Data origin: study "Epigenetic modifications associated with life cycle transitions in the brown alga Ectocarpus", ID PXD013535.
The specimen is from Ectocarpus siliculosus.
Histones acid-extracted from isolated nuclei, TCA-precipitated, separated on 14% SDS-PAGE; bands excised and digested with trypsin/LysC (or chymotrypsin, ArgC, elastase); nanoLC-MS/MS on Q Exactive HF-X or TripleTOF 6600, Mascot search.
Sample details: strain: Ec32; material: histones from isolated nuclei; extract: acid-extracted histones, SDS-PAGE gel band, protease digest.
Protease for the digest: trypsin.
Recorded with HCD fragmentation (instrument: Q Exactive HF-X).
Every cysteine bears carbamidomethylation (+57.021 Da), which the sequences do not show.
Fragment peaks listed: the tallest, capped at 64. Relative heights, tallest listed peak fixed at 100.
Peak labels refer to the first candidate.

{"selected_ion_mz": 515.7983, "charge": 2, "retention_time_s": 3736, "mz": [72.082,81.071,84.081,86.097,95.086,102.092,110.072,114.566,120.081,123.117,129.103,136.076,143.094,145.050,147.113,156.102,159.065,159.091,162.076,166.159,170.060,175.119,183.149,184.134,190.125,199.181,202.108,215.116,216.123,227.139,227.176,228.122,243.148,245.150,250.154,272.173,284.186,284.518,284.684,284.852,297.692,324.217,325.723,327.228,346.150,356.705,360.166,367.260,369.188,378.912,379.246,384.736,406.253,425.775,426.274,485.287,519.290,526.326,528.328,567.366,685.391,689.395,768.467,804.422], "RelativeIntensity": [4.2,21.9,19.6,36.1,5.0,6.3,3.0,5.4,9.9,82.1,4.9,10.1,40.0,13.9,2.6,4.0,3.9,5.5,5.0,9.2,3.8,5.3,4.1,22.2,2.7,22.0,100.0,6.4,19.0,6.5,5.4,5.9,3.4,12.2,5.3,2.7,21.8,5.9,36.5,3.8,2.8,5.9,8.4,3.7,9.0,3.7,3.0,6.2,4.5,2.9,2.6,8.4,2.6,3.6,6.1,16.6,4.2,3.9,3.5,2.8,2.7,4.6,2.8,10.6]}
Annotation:
175.119	y1 +R
519.290	y5
689.395	y7 +GL
804.422	y8 +D
227.176	b2 +LL
199.181	a2
86.097	L/I immonium
Proposed peptide: LLDGLSLGSR (high, 90%)
Chemical formula: C44H79N13O15; Precursor mass error: +0.2 ppm; Backbone bonds with an ion: 4 of 9; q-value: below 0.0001; Taxon: Ectocarpus siliculosus; Residues the ladder does not order: G4-L5, S6-S9